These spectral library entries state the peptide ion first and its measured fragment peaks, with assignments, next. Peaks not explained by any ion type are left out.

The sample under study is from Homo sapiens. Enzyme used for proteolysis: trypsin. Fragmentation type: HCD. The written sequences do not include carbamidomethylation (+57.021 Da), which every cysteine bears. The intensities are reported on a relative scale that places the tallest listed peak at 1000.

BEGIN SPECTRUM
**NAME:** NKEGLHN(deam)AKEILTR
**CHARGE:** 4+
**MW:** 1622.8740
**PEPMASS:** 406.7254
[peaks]
Peak: 102.055, Intensity: 119 [Imm-E];
Peak: 110.071, Intensity: 427 [Imm-H];
Peak: 158.092, Intensity: 61 [y1-NH3];
Peak: 175.119, Intensity: 338 [y1];
Peak: 197.128, Intensity: 90 [internal LT-H2O];
Peak: 200.139, Intensity: 95 [internal AK];
Peak: 215.138, Intensity: 78 [internal LT];
Peak: 226.118, Intensity: 111 [b2-NH3];
Peak: 251.149, Intensity: 56 [internal LH];
Peak: 259.140, Intensity: 67 [y2-NH3];
Peak: 276.167, Intensity: 519 [y2];
Peak: 361.536, Intensity: 68 [y9^3];
Peak: 372.223, Intensity: 124 [y3-NH3];
Peak: 380.239, Intensity: 57 [y6^2];
Peak: 389.250, Intensity: 1000 [y3];
Peak: 397.692, Intensity: 82 [b7^2];
Peak: 415.757, Intensity: 188 [y7^2];
Peak: 437.212, Intensity: 52 [internal EGLH];
Peak: 473.270, Intensity: 119 [y8^2];
Peak: 497.257, Intensity: 59 [b9^2];
Peak: 502.334, Intensity: 471 [y4];
Peak: 541.798, Intensity: 59 [y9^2];
Peak: 542.301, Intensity: 62 [y9^2 13C];
Peak: 613.363, Intensity: 67 [y5-H2O];
Peak: 626.849, Intensity: 57 [y11^2];
Peak: 631.376, Intensity: 322 [y5];
Peak: 759.468, Intensity: 88 [y6];
Peak: 830.509, Intensity: 73 [y7]
END SPECTRUM
Match confidence: 98%

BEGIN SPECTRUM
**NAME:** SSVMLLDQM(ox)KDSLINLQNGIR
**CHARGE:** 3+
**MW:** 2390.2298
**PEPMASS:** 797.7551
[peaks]
Peak: 175.120, Intensity: 153 [y1];
Peak: 200.141, Intensity: 35 [internal IN-CO];
Peak: 228.136, Intensity: 72 [internal IN];
Peak: 256.130, Intensity: 214 [b3-H2O];
Peak: 274.141, Intensity: 126 [b3];
Peak: 288.204, Intensity: 37 [y2];
Peak: 341.221, Intensity: 35 [internal LIN];
Peak: 342.204, Intensity: 28 [internal LLD];
Peak: 345.227, Intensity: 127 [y3];
Peak: 387.172, Intensity: 42 [b4-H2O];
Peak: 405.182, Intensity: 93 [b4];
Peak: 442.239, Intensity: 30 [y4-NH3];
Peak: 459.270, Intensity: 283 [y4];
Peak: 473.246, Intensity: 42 [internal MLLD];
Peak: 490.273, Intensity: 32 [a5];
Peak: 500.255, Intensity: 126 [b5-H2O];
Peak: 518.267, Intensity: 115 [b5];
Peak: 570.306, Intensity: 85 [y5-NH3];
Peak: 587.330, Intensity: 602 [y5];
Peak: 613.343, Intensity: 79 [b6-H2O];
Peak: 631.353, Intensity: 82 [b6];
Peak: 632.800, Intensity: 37 [b11^2];
Peak: 667.314, Intensity: 74 [b12-H2O^2];
Peak: 676.319, Intensity: 88 [b12^2];
Peak: 700.414, Intensity: 359 [y6];
Peak: 723.850, Intensity: 37 [b13-H2O^2];
Peak: 746.385, Intensity: 36 [b7];
Peak: 814.457, Intensity: 1000 [y7];
Peak: 880.955, Intensity: 41 [y15^2];
Peak: 902.970, Intensity: 47 [b16^2];
Peak: 910.516, Intensity: 87 [y8-NH3];
Peak: 927.542, Intensity: 472 [y8];
Peak: 928.983, Intensity: 31 [y16-NH3^2];
Peak: 937.503, Intensity: 34 [y16^2];
Peak: 994.044, Intensity: 40 [y17^2];
Peak: 1040.625, Intensity: 43 [y9];
Peak: 1059.563, Intensity: 29 [y18^2];
Peak: 1127.657, Intensity: 33 [y10];
Peak: 1264.599, Intensity: 27 [b11];
Peak: 1333.622, Intensity: 64 [b12-H2O];
Peak: 1351.624, Intensity: 62 [b12];
Peak: 1464.720, Intensity: 73 [b13]
END SPECTRUM
Match confidence: 99%

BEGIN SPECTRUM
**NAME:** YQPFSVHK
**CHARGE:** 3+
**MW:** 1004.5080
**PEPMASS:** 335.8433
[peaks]
Peak: 101.071, Intensity: 29 [Imm-Q];
Peak: 110.071, Intensity: 226 [Imm-H];
Peak: 120.081, Intensity: 327 [Imm-F];
Peak: 129.102, Intensity: 374 [y1-H2O];
Peak: 130.086, Intensity: 159 [y1-NH3];
Peak: 136.075, Intensity: 1000 [Imm-Y];
Peak: 147.113, Intensity: 191 [y1];
Peak: 217.133, Intensity: 129 [internal PF-CO];
Peak: 237.134, Intensity: 61 [internal VH];
Peak: 245.127, Intensity: 33 [internal PF];
Peak: 266.161, Intensity: 122 [y2-H2O];
Peak: 275.102, Intensity: 57 [b2-NH3];
Peak: 284.172, Intensity: 152 [y2];
Peak: 292.129, Intensity: 116 [b2];
Peak: 306.157, Intensity: 27 [internal SVH-H2O];
Peak: 324.166, Intensity: 61 [internal SVH];
Peak: 332.161, Intensity: 31 [internal PFS];
Peak: 348.695, Intensity: 43 [y6-H2O^2];
Peak: 357.699, Intensity: 62 [y6^2];
Peak: 383.240, Intensity: 34 [y3];
Peak: 413.217, Intensity: 52 [y7-NH3^2];
Peak: 452.263, Intensity: 32 [y4-H2O];
Peak: 470.272, Intensity: 124 [y4];
Peak: 599.324, Intensity: 40 [y5-H2O];
Peak: 617.340, Intensity: 147 [y5]
END SPECTRUM
Match confidence: 99%